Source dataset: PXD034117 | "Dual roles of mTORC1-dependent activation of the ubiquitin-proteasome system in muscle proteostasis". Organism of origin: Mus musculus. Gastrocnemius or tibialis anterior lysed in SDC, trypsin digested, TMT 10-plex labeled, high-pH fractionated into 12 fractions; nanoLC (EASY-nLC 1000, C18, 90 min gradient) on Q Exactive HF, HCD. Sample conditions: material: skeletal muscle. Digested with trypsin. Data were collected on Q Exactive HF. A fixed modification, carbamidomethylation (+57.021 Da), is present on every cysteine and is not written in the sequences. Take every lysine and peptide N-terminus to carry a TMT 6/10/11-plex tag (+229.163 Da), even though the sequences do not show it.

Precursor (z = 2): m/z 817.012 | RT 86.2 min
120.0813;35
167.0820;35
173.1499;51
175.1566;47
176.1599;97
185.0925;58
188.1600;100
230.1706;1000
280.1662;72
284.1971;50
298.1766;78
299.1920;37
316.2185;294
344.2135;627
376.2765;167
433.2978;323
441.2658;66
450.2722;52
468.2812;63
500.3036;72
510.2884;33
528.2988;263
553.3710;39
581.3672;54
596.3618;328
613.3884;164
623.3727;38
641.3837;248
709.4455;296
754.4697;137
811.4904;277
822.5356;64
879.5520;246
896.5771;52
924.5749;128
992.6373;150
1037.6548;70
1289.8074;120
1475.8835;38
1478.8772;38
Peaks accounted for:
mz,ion
376.2765,y1
433.2978,y2
596.3618,y3
709.4455,y4
822.5356,y5
879.5520,y6
992.6373,y7
1289.8074,y10
344.2135,b1
441.2658,b2
528.2988,b3
641.3837,b4
754.4697,b5
811.4904,b6
924.5749,b7
1037.6548,b8
510.2884,b3-18
623.3727,b4-18
316.2185,a1
500.3036,a3
613.3884,a4
896.5771,a7
167.0820,int PS-18
185.0925,int PS
280.1662,int PSL-18
284.1971,int LLG
298.1766,int PSL
468.2812,int PSLLG
581.3672,int PSLLGI
230.1706,intact tag
Rank 1: NPSLLGILYGK, probability 99%
Calculated mass: 1632.0016 Da | Intensity explained: 91% | Protein match: 1-acyl-sn-glycerol-3-phosphate acyltransferase gamma (Agpat3, Q9D517) | Residues: 237-247 | Species: Mus musculus | Observed mass: 1632.009 Da